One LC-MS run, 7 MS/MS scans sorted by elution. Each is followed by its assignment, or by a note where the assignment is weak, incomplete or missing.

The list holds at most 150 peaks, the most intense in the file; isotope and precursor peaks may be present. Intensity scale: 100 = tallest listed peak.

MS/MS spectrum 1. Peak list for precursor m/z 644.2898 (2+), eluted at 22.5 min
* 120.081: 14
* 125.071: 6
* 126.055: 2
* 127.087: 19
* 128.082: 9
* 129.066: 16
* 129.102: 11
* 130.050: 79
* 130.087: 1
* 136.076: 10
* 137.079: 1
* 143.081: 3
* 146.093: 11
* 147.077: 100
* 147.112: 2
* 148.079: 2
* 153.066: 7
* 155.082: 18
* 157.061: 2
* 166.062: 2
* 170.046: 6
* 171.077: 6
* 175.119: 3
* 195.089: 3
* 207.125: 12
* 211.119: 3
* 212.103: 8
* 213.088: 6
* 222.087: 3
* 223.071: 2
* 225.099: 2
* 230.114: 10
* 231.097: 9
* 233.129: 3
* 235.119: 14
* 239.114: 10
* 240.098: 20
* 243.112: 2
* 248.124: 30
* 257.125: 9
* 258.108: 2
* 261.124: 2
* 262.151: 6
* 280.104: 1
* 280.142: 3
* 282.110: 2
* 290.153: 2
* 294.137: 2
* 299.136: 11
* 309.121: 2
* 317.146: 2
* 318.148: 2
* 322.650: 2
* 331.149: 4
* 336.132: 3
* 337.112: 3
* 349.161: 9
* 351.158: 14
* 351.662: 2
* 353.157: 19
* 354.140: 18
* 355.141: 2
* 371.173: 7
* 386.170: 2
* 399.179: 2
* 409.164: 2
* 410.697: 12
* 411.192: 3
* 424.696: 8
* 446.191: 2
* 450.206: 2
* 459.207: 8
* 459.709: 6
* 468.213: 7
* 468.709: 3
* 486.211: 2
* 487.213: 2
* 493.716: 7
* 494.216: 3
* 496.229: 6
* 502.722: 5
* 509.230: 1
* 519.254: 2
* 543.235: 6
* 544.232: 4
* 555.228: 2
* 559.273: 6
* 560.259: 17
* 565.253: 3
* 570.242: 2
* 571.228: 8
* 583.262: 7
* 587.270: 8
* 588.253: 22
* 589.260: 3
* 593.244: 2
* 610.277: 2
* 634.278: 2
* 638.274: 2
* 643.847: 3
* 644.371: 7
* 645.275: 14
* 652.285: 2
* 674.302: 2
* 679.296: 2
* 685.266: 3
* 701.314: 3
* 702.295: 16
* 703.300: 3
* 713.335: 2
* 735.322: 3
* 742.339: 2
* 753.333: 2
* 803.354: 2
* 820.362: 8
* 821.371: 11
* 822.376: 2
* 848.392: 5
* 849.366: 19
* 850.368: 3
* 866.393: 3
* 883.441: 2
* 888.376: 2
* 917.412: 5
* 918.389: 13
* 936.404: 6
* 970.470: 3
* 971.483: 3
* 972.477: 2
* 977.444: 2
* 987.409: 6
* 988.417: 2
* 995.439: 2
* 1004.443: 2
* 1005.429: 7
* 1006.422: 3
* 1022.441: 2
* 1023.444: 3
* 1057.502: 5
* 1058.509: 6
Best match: QQNPHGGFSSTQ
Estimated confidence: 0.99
Elemental formula: C53H78N18O20
Error: +0.8 ppm
Precursor neutral mass: 1286.565 Da
Specificity: one end was not made by the enzyme
Marked peaks: F immonium = 120.08 | y1-H2O = 129.07 | y1-NH3 = 130.05 | y1 = 147.08 | y1 iso1 = 148.08 | internal HG = 195.09 | internal PH-CO = 207.13 | internal NP = 212.10 | y2-H2O = 230.11 | y2-NH3 = 231.10 | internal PH = 235.12 | b2-H2O = 239.11 | b2-NH3 = 240.10 | y2 = 248.12 | b2 = 257.13 | y3-H2O = 317.15 | b6-H2O^2 = 322.65 | internal NPH = 349.16 | b7-H2O^2 = 351.16 | b7-H2O^2 iso1 = 351.66 | b3-H2O = 353.16 | b3-NH3 = 354.14 | b3-NH3 iso1 = 355.14 | b3 = 371.17 | internal HGGF = 399.18 | b8-H2O^2 = 424.70 | b4-H2O = 450.21 | y9^2 = 459.21 | y9^2 iso1 = 459.71 | internal PHGGF = 496.23 | internal PHGGFS = 583.26 | b5-H2O = 587.27 | b5-NH3 = 588.25 | b5-NH3 iso1 = 589.26 | b7-H2O = 701.31 | b7-NH3 = 702.30 | b7-NH3 iso1 = 703.30 | y8 = 820.36 | b8-NH3 = 849.37 | b8-NH3 iso1 = 850.37 | b8 = 866.39 | y9 = 917.41 | b9-NH3 = 936.40 | b10-H2O = 1022.44

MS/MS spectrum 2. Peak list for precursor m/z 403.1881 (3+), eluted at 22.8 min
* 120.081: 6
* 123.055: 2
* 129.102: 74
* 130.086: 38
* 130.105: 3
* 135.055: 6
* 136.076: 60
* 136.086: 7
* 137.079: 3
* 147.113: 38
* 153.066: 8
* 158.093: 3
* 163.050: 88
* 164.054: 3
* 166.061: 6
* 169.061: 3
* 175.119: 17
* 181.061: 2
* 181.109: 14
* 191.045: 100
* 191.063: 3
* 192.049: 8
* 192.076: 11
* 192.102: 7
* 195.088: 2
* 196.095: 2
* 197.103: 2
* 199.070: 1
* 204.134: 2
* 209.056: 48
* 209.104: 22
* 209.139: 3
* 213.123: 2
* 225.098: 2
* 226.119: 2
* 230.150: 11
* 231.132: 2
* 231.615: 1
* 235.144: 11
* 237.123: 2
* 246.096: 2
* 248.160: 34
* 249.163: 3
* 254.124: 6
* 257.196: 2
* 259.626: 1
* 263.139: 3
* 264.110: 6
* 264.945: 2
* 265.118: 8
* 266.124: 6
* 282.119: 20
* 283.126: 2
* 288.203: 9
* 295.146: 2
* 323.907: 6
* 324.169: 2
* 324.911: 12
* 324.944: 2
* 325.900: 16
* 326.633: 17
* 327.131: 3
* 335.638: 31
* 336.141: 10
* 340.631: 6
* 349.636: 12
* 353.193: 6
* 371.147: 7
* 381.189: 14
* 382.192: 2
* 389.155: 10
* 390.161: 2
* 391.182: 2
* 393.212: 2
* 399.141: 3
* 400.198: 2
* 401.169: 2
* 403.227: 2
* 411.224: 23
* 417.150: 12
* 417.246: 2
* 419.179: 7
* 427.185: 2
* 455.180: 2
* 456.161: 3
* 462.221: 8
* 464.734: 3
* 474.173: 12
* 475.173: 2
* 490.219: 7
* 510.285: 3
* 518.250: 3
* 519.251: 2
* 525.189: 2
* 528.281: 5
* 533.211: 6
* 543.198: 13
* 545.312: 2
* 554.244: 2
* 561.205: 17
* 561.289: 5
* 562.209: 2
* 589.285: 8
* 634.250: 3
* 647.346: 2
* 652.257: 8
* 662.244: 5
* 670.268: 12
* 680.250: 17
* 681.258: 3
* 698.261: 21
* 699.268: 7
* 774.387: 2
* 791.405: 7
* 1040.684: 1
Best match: EGAHGSHVYTK, carrying a sodium ion in place of a proton (+21.982 Da) at an undetermined site
Estimated confidence: 0.90
Precursor neutral mass: 1206.542 Da
Marked peaks: y1-H2O = 129.10 | y1-NH3 = 130.09 | y1-H2O iso1 = 130.11 | Y immonium = 136.08 | Y immonium iso1 = 137.08 | y1 = 147.11 | a2 = 181.06 | internal AH-CO = 181.11 | b2-H2O = 191.05 | b2-H2O iso1 = 192.05 | internal HG = 195.09 | internal SH-CO = 197.10 | b2 = 209.06 | internal AH = 209.10 | internal SH = 225.10 | y2-H2O = 230.15 | y2-NH3 = 231.13 | internal VY-CO = 235.14 | internal YT-CO = 237.12 | y2 = 248.16 | y2 iso1 = 249.16 | internal VY = 263.14 | internal HGS-H2O = 264.11 | internal YT = 265.12 | internal GAH = 266.12 | internal HGS = 282.12 | internal SHV = 324.17 | b7-H2O^2 = 340.63 | b7^2 = 349.64 | internal GSHV = 381.19 | internal GSHV iso1 = 382.19 | a4 = 389.16 | a4 iso1 = 390.16 | y3-H2O = 393.21 | b4-H2O = 399.14 | internal HVY = 400.20 | y3 = 411.22 | b4 = 417.15 | internal HGSH = 419.18 | b5-H2O = 456.16 | y8^2 = 464.73 | b5 = 474.17 | b5 iso1 = 475.17 | y4 = 510.29 | a6 = 533.21 | b6-H2O = 543.20 | b6 = 561.21 | b6 iso1 = 562.21 | y5 = 647.35 | a7 = 670.27 | b7-H2O = 680.25 | b7-H2O iso1 = 681.26 | b7 = 698.26 | b7 iso1 = 699.27 | y7-NH3 = 774.39 | y7 = 791.41

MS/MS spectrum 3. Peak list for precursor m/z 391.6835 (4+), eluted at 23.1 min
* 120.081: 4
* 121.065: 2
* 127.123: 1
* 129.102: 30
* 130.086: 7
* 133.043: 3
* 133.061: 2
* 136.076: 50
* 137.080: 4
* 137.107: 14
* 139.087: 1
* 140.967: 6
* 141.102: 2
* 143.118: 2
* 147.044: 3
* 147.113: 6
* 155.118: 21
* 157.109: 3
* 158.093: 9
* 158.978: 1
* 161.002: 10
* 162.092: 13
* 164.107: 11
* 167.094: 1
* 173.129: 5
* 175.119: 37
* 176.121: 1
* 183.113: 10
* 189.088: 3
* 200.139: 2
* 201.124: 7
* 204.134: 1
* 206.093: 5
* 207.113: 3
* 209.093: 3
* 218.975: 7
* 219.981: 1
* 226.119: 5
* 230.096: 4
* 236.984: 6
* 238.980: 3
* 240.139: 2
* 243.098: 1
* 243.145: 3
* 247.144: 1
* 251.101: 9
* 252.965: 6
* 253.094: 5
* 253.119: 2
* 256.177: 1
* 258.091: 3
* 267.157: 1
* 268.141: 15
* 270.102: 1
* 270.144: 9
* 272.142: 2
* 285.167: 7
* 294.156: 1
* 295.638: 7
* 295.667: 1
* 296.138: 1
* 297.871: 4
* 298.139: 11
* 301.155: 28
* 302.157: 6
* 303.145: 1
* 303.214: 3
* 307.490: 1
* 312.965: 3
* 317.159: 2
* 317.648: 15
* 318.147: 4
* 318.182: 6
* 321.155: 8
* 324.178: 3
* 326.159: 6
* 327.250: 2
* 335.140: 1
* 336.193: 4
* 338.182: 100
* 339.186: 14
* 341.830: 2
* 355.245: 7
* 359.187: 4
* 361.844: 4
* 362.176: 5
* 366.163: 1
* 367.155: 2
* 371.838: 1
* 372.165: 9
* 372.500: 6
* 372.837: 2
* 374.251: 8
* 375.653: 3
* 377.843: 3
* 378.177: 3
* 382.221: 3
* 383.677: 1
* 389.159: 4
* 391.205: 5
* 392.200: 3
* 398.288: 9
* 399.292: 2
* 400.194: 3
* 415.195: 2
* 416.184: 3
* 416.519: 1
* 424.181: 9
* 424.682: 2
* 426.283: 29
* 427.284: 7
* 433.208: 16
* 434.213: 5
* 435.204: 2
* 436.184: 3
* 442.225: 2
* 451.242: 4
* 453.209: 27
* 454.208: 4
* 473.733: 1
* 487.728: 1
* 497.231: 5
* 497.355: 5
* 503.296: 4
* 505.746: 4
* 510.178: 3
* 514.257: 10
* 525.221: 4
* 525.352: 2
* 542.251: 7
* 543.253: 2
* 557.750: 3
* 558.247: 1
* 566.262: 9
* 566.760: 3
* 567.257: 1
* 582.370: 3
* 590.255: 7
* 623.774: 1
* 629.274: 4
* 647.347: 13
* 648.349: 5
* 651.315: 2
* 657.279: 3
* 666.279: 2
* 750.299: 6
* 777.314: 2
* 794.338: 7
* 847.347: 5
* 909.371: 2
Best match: [Delta:H(2)C(2)]-YKDQRPC[Carbamidomethyl]HDYR
Estimated confidence: 0.90
Error: +0.0 ppm
Precursor neutral mass: 1562.705 Da
Marked peaks: C(cam) immonium = 133.04 | Y immonium = 136.08 | Y immonium iso1 = 137.08 | y1-H2O = 157.11 | y1-NH3 = 158.09 | a1 = 162.09 | y1 = 175.12 | y1 iso1 = 176.12 | internal PC[Carbamidomethyl]-CO = 230.10 | internal HD = 253.09 | internal PC[Carbamidomethyl] = 258.09 | b6^3 = 272.14 | internal QR = 285.17 | y4^2 = 295.64 | y4^2 iso1 = 296.14 | b2-NH3 = 301.16 | b2-NH3 iso1 = 302.16 | b2 = 318.18 | y2-NH3 = 321.16 | y2 = 338.18 | y2 iso1 = 339.19 | b5^2 = 359.19 | y5^2 = 375.65 | y8^3 = 377.84 | y8^3 iso1 = 378.18 | internal QRP = 382.22 | internal DQR = 400.19 | b3-H2O = 415.20 | y9^3 = 416.18 | y9^3 iso1 = 416.52 | y6^2 = 424.18 | y6^2 iso1 = 424.68 | b3 = 433.21 | b3 iso1 = 434.21 | y3-NH3 = 436.18 | y3 = 453.21 | y3 iso1 = 454.21 | b7^2 = 487.73 | internal PC[Carbamidomethyl]HD = 510.18 | internal QRPC[Carbamidomethyl] = 542.25 | internal QRPC[Carbamidomethyl] iso1 = 543.25 | y8-NH3^2 = 557.75 | y8-NH3^2 iso1 = 558.25 | y8^2 = 566.26 | y8^2 iso1 = 566.76 | y8^2 iso2 = 567.26 | y9^2 = 623.77 | y5 = 750.30 | y6 = 847.35

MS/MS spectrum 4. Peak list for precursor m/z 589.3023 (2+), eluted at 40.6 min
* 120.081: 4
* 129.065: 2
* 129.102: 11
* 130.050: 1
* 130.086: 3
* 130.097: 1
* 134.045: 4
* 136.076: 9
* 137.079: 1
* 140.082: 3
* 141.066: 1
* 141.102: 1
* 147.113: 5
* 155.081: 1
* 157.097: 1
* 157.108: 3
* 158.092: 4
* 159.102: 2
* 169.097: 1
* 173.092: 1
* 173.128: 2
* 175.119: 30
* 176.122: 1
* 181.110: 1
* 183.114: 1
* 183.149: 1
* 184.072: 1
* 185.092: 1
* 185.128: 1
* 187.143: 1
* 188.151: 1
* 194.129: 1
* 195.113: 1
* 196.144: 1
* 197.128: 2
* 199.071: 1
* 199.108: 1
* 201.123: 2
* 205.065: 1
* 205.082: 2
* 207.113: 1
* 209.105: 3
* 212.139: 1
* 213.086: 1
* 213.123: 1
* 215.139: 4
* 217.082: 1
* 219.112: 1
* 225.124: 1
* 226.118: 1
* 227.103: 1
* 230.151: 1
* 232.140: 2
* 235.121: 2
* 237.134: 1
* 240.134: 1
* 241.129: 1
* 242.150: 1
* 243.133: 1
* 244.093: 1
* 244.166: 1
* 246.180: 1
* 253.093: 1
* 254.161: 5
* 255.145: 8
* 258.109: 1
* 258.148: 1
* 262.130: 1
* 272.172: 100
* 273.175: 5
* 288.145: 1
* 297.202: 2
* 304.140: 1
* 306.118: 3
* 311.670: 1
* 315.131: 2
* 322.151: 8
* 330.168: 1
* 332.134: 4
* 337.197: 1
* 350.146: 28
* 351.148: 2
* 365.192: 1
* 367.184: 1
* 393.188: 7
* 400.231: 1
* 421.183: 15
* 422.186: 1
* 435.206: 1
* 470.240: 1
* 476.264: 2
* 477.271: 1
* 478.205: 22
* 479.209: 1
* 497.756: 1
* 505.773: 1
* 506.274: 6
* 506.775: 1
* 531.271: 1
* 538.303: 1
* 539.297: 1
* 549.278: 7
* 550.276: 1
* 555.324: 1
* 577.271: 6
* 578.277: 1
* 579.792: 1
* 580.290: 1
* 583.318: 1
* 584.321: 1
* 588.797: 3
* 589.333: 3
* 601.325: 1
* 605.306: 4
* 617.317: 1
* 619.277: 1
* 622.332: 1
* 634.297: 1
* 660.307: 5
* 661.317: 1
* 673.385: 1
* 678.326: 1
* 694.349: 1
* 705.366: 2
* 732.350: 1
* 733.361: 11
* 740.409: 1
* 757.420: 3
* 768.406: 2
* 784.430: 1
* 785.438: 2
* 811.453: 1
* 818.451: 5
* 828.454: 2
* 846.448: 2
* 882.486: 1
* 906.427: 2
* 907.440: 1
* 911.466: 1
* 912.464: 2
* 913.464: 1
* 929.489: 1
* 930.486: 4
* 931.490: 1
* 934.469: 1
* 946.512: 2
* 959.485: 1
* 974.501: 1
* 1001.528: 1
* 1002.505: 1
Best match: ET[Dehydrated]HAGVTLDPR
Estimated confidence: 0.65
Other contenders: E[Dehydrated]THAGVTLDPR (0.25)
Precursor neutral mass: 1176.590 Da
Marked peaks (top candidate): internal AG = 129.07 | internal GV-CO = 129.10 | internal GV = 157.10 | y1-H2O = 157.11 | y1-NH3 = 158.09 | internal VT-CO = 173.13 | y1 = 175.12 | y1 iso1 = 176.12 | internal HA-CO = 181.11 | internal VT-H2O = 183.11 | a2 = 185.09 | internal TL-CO = 187.14 | internal TL-H2O = 197.13 | internal VT = 201.12 | internal HA = 209.11 | b2 = 213.09 | internal TL = 215.14 | y2-H2O = 254.16 | y2-NH3 = 255.15 | y2 = 272.17 | y2 iso1 = 273.18 | a3 = 322.15 | internal TLD = 330.17 | b3-H2O = 332.13 | b3 = 350.15 | b3 iso1 = 351.15 | internal HAGV = 365.19 | a4 = 393.19 | b4 = 421.18 | b4 iso1 = 422.19 | b5 = 478.21 | b5 iso1 = 479.21 | a6 = 549.28 | b6 = 577.27 | b6 iso1 = 578.28 | y5-H2O = 583.32 | y5 = 601.33 | b7-H2O = 660.31 | b7 = 678.33 | y7 = 757.42 | y8 = 828.45 | b9 = 906.43

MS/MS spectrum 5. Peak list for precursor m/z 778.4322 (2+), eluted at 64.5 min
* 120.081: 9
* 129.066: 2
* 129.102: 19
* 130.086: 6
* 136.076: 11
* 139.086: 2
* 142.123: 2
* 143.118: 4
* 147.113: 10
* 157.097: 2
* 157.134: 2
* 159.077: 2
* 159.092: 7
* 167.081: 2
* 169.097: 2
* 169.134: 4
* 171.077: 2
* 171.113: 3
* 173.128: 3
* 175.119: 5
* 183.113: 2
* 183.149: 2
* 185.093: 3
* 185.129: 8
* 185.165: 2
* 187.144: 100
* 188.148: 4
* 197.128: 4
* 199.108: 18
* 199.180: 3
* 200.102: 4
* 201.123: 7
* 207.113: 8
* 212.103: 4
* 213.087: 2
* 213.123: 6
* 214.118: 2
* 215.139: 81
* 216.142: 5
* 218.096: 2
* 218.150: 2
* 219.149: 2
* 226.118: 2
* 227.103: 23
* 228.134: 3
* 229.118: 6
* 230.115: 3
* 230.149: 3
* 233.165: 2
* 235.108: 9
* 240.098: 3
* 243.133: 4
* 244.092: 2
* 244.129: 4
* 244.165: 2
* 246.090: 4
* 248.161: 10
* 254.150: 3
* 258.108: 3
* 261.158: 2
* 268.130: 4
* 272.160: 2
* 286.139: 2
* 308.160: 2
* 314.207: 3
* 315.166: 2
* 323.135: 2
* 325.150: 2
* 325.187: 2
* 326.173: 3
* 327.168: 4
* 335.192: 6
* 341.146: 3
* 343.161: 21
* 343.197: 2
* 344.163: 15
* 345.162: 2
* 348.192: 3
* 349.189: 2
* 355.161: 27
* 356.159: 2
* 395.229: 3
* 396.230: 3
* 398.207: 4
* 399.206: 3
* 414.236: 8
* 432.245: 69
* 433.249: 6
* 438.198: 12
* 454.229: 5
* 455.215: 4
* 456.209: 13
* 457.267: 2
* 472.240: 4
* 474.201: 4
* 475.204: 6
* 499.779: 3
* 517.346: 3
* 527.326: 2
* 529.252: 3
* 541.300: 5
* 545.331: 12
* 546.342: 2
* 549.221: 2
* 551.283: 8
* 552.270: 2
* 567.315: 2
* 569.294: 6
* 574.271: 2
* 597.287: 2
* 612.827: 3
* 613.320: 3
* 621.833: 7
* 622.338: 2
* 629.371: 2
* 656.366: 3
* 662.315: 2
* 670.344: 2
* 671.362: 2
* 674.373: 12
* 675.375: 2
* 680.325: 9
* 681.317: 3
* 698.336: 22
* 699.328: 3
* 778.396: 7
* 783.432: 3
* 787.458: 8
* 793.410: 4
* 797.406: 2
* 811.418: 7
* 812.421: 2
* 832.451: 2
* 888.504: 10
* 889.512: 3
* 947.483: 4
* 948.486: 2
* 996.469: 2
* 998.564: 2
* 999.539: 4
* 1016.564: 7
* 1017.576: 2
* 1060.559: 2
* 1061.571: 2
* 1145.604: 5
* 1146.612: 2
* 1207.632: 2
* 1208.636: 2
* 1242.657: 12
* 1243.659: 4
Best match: TIVPEQTIEIPSTK
Estimated confidence: 0.99
Elemental formula: C69H118N16O24
Error: -0.4 ppm
Precursor neutral mass: 1554.850 Da
Specificity: one end was not made by the enzyme
Marked peaks: y1-H2O = 129.10 | y1-NH3 = 130.09 | y1 = 147.11 | internal PS-CO = 157.10 | internal PS-H2O = 167.08 | internal PS = 185.09 | a2 = 187.14 | a2 iso1 = 188.15 | b2-H2O = 197.13 | internal PE-CO = 199.11 | internal QT-H2O = 212.10 | b2 = 215.14 | b2 iso1 = 216.14 | internal PE = 227.10 | internal QT = 230.12 | y2-H2O = 230.15 | internal EQ-H2O = 240.10 | internal IE = 243.13 | y2 = 248.16 | internal EQ = 258.11 | internal PST-H2O = 268.13 | internal PST = 286.14 | internal VPE-H2O = 308.16 | b3 = 314.21 | internal QTI-H2O = 325.19 | internal VPE = 326.17 | y3 = 335.19 | internal QTI = 343.20 | internal PEQ = 355.16 | y4-H2O = 414.24 | y4 = 432.25 | y4 iso1 = 433.25 | internal VPEQ = 454.23 | internal PEQT = 456.21 | internal TIEI = 457.27 | internal EQTI = 472.24 | y9-H2O^2 = 499.78 | y5 = 545.33 | internal PEQTI = 569.29 | y11-H2O^2 = 612.83 | y11-NH3^2 = 613.32 | y11^2 = 621.83 | y11^2 iso1 = 622.34 | y6-H2O = 656.37 | y12^2 = 671.36 | y6 = 674.37 | y6 iso1 = 675.38 | internal PEQTIE = 698.34 | y7 = 787.46 | y8 = 888.50 | y8 iso1 = 889.51 | y9-NH3 = 999.54 | y9 = 1016.56 | y9 iso1 = 1017.58 | y10 = 1145.60 | y10 iso1 = 1146.61 | y11 = 1242.66 | y11 iso1 = 1243.66

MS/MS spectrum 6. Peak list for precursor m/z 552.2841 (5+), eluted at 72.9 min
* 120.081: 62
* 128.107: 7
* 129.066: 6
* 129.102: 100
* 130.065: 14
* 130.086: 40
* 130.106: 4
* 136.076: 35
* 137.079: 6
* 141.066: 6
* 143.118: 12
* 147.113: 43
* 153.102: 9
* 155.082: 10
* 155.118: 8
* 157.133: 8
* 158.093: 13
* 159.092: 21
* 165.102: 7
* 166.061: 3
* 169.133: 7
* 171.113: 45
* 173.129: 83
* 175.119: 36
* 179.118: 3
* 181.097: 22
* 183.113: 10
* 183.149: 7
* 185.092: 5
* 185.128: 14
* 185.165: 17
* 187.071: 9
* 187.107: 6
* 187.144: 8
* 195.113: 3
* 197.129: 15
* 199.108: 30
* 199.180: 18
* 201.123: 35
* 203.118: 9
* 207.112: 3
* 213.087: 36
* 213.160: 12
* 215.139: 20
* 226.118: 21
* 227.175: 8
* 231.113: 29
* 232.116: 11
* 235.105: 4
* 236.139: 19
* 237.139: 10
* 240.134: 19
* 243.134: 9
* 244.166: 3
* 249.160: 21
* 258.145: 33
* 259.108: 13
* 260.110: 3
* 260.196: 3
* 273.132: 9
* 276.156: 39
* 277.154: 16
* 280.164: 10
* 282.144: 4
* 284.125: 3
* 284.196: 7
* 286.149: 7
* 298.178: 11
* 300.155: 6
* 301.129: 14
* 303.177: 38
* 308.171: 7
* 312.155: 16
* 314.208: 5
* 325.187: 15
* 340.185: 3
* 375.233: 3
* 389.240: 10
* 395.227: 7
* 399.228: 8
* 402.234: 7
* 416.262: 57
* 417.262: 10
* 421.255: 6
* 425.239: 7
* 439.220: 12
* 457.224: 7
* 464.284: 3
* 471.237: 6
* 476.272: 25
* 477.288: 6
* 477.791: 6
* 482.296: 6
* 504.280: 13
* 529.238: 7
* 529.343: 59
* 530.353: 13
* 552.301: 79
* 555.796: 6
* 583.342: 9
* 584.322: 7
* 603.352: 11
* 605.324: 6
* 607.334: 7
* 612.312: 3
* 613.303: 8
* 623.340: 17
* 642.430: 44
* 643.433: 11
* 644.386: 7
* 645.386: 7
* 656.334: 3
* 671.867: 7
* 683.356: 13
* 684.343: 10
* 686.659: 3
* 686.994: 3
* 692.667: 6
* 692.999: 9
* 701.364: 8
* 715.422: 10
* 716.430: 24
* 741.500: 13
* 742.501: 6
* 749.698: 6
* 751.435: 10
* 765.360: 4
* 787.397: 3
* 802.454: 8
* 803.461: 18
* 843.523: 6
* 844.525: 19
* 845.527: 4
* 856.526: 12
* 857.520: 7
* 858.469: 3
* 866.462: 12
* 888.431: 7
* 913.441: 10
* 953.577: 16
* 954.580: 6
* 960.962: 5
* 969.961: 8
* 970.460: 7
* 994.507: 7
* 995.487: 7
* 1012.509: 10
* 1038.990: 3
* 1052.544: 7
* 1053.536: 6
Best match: TPTVIAVHYLDHTEQWDKFSLEK
Estimated confidence: 0.98
Elemental formula: C127H189N31O38
Error: +1.1 ppm
Precursor neutral mass: 2756.384 Da
Specificity: one end was not made by the enzyme
Marked peaks: F immonium = 120.08 | y1-H2O = 129.10 | y1-NH3 = 130.09 | y1-H2O iso1 = 130.11 | Y immonium = 136.08 | Y immonium iso1 = 137.08 | y1 = 147.11 | W immonium = 159.09 | a2 = 171.11 | b2-H2O = 181.10 | b2 = 199.11 | y2-H2O = 258.15 | y2 = 276.16 | internal PTV-H2O = 280.16 | b3-H2O = 282.14 | internal VIA = 284.20 | internal PTV = 298.18 | b3 = 300.16 | internal AVH = 308.17 | internal TVI = 314.21 | y3 = 389.24 | b4 = 399.23 | internal IAVH = 421.26 | internal AVHY = 471.24 | y4 = 476.27 | internal PTVIA = 482.30 | internal HYLD = 529.24 | b6 = 583.34 | y5-H2O = 605.32 | y5 = 623.34 | y16^3 = 692.67 | y16^3 iso1 = 693.00 | y6 = 751.44 | y7 = 866.46 | y14^2 = 888.43 | y15-H2O^2 = 960.96 | y15^2 = 969.96 | y15^2 iso1 = 970.46 | y8 = 1052.54

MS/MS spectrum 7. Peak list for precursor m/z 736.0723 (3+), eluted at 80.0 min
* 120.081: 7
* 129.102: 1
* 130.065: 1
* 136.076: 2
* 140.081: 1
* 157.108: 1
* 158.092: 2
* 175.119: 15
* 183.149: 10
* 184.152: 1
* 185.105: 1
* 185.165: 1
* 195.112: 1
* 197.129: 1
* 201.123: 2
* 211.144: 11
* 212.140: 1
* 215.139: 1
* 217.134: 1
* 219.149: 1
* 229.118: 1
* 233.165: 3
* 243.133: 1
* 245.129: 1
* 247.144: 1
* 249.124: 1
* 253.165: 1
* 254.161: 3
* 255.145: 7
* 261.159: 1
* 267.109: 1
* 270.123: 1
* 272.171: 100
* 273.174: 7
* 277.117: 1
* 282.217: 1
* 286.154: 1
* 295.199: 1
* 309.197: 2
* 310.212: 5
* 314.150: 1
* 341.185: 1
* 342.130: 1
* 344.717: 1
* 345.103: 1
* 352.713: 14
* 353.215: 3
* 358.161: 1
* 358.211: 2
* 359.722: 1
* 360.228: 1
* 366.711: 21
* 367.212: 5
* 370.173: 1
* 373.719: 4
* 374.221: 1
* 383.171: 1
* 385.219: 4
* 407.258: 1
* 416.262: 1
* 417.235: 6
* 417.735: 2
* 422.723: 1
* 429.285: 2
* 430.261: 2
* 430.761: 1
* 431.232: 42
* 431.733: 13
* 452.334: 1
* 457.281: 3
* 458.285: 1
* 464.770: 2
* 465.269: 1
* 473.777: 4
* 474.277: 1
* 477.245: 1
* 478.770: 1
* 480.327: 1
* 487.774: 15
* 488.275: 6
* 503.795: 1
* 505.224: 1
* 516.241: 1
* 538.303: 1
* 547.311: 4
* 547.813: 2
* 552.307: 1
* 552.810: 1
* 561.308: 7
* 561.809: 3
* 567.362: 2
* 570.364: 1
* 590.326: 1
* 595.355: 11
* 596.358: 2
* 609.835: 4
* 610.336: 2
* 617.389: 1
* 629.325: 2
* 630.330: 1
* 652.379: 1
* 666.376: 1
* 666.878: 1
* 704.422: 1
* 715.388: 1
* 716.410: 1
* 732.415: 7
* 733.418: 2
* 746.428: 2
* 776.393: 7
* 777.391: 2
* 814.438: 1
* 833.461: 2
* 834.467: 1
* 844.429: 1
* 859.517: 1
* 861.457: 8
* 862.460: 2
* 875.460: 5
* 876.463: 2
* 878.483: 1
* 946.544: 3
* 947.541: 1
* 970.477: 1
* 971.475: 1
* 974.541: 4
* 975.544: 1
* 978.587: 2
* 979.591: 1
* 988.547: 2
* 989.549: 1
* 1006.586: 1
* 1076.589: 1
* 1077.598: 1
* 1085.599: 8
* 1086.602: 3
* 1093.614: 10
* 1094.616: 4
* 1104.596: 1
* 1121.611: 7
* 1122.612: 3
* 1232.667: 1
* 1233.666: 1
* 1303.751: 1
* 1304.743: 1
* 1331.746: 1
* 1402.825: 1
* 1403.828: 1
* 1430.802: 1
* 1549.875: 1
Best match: DLRPLHELPVSYIQDPRR with an M+2 precursor
Estimated confidence: 0.85
Elemental formula: C98H158N30O28
Precursor neutral mass: 2205.195 Da (M+2 peak)
Marked peaks: Y immonium = 136.08 | y1-H2O = 157.11 | y1-NH3 = 158.09 | y1 = 175.12 | a2 = 201.12 | b2 = 229.12 | internal LPV = 310.21 | b6^2 = 366.71 | b6^2 iso1 = 367.21 | b3 = 385.22 | b7-NH3^2 = 422.72 | b7^2 = 431.23 | b7^2 iso1 = 431.73 | internal PLHE = 477.25 | b8-H2O^2 = 478.77 | internal LRPL = 480.33 | b8^2 = 487.77 | b8^2 iso1 = 488.28 | a5 = 567.36 | internal PLHEL = 590.33 | b5 = 595.36 | b5 iso1 = 596.36 | a6 = 704.42 | b6-NH3 = 715.39 | b6 = 732.42 | b6 iso1 = 733.42 | a7 = 833.46 | a7 iso1 = 834.47 | b7-NH3 = 844.43 | b7 = 861.46 | b7 iso1 = 862.46 | a8 = 946.54 | a8 iso1 = 947.54 | b8 = 974.54 | b8 iso1 = 975.54 | y16^2 = 988.55

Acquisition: Digest: trypsin. The instrument in this experiment was Q Exactive.